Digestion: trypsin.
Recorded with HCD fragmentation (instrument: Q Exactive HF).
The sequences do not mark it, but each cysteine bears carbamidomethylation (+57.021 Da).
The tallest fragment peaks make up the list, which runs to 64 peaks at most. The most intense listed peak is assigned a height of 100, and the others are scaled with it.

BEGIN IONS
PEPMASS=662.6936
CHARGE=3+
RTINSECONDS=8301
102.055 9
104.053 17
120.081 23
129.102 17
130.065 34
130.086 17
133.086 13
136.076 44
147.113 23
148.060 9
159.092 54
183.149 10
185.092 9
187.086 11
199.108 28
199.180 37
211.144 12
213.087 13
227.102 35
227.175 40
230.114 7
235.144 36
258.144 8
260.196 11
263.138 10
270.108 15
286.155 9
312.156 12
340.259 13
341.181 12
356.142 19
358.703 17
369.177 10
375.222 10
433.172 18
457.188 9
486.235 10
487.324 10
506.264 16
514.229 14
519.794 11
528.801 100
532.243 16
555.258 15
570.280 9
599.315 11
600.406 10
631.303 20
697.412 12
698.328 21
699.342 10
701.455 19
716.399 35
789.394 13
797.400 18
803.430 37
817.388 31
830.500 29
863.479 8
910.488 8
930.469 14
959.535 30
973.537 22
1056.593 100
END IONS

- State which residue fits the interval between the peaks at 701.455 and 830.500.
  The observed gap, 129.045, agrees with the residue mass of glutamate (E), 129.043.

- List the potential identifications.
  VYGPDVWLPEETLQVLK (prob. 0.99)

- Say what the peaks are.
  147.113	y1
260.196	y2
487.324	y4
600.406	y5
701.455	y6
830.500	y7
959.535	y8
1056.593	y9
528.801	y9++
263.138	b2
532.243	b5
631.303	b6
817.388	b7
930.469	b8
129.102	y1-H2O
130.086	y1-NH3
519.794	y9-H2O++
514.229	b5-H2O
235.144	a2
789.394	a7
183.149	int(LP-CO)
185.092	int(PD-CO)
199.108	int(PE-CO)
211.144	int(LP)
213.087	int(PD)
227.102	int(PE)
270.108	int(GPD)
286.155	int(VW)
312.156	int(PDV)
356.142	int(PEE)
369.177	int(GPDV)
433.172	int(YGPD)
570.280	int(PEETL)
102.055	imm(E)
136.076	imm(Y)
159.092	imm(W)

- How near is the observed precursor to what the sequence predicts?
  From the calculated m/z, 662.6909, an error of +4.0 ppm follows.

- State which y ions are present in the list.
  y1, y2, y4, y5, y6, y7, y8 and y9.